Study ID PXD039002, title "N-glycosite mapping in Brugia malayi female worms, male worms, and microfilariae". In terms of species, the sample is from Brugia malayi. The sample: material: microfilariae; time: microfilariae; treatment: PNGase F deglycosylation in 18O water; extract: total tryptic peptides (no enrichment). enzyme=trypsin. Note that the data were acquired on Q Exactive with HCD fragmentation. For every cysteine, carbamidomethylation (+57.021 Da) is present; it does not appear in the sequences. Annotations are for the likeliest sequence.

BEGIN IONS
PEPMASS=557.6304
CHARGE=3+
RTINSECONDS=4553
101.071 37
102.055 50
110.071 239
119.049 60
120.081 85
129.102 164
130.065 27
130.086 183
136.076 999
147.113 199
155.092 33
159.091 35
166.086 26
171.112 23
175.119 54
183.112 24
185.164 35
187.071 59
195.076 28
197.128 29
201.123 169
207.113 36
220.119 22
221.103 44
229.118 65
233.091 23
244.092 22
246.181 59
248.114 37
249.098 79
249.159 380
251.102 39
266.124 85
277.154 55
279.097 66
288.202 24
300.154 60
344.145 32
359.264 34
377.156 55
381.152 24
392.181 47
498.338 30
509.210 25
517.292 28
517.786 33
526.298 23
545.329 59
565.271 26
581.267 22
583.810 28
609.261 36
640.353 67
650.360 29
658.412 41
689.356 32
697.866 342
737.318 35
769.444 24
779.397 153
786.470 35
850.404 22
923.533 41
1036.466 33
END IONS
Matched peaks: 147.11 y1+ +K | 246.18 y2+ +V | 359.26 y3+ +L | 545.33 y5+ +GE | 658.41 y6+ +L | 786.47 y7+ +Q | 923.53 y8+ +H | 526.30 y9++ +Q | 583.81 y10++ +D | 640.35 y11++ +L | 697.87 y12++ +D | 779.40 y13++ +Y | 277.15 b2+ +LY | 392.18 b3+ +D | 129.10 y1-H2O+ | 130.09 y1-NH3+ | 769.44 y7-NH3+ | 517.29 y9-H2O++ | 517.79 y9-NH3++ | 689.36 y12-NH3++ | 249.16 a2+ | 171.11 internal-LG | 187.07 internal-GE | 201.12 internal-DL-CO | 229.12 internal-DL | 244.09 internal-DQ | 251.10 internal-YD-CO | 266.12 internal-QH | 279.10 internal-YD | 300.15 internal-LGE | 344.15 internal-DLD | 381.15 internal-DQH | 509.21 internal-DQHQ | 101.07 Imm-Q | 102.06 Imm-E | 110.07 Imm-H | 136.08 Imm-Y
Sequence: LYDLDQHQLGELVK [0.99]
Chemical formula: C75H119N19O24
Error: +1.1 ppm
Bonds covered: 12 of 13
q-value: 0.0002
Source protein: U5 small nuclear ribonucleoprotein 200 kDa helicase (Bma-snrp-200, A0A0H5S2Y0)
Residues: 1161-1174
Species: Brugia malayi
Measured neutral mass: 1669.869 Da
Residues whose order the peaks leave open: G10-E11